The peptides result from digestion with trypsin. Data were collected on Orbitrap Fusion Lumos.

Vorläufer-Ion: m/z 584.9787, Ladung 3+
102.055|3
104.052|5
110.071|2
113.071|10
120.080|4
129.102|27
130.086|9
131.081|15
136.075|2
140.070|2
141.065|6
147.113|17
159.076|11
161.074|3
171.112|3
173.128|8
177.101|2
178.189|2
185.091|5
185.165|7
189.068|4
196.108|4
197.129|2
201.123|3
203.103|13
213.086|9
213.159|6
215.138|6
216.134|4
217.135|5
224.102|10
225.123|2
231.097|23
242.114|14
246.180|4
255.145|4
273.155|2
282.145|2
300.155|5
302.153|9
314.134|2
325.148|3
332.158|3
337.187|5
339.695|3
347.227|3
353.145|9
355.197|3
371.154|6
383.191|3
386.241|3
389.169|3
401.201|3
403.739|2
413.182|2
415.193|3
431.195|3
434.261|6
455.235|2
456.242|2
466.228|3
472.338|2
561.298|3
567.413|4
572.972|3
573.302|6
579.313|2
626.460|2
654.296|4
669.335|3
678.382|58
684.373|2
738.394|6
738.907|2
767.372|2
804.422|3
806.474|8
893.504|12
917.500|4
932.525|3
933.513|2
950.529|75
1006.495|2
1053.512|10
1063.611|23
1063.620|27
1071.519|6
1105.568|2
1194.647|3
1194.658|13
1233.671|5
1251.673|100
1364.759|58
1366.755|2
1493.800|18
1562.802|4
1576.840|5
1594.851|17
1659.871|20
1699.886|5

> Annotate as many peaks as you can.
147.113,y_1
246.180,y_2
347.227,y_3
434.261,y_4
678.382,y_6
339.695,y_6 2+
806.474,y_7
403.739,y_7 2+
893.504,y_8
950.529,y_9
1063.611,y_10
1194.658,y_11
1251.673,y_12
1364.759,y_13
1493.800,y_14
1594.851,y_15
159.076,b_2
389.169,b_4
129.102,y_1-H2O
130.086,y_1-NH3
932.525,y_9-H2O
933.513,y_9-NH3
1233.671,y_12-H2O
738.394,y_14-H2O 2+
1576.840,y_15-H2O
141.065,b_2-H2O
242.114,b_3-H2O
371.154,b_4-H2O
131.081,a_2
161.074,internal GM-CO
171.112,internal IG
173.128,internal TV-CO
185.091,internal TT-H2O
189.068,internal GM
201.123,internal TV
203.103,internal TT
213.086,internal TE-H2O
216.134,internal SK
231.097,internal TE
255.145,internal GSK-H2O
273.155,internal GSK
282.145,internal EIG-H2O
300.155,internal EIG
302.153,internal IGM
332.158,internal PFS
386.241,internal IGSK
401.201,internal TEIG
431.195,internal EIGM
102.055,imm E
104.052,imm M
120.080,imm F

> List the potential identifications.
GTTEIGMIGSKPFSTVK
Confidence in the match: 0.99

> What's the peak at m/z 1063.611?
The ion at m/z 1063.611 is y_10, corresponding to the last 10 residues (IGSKPFSTVK), charge 1+.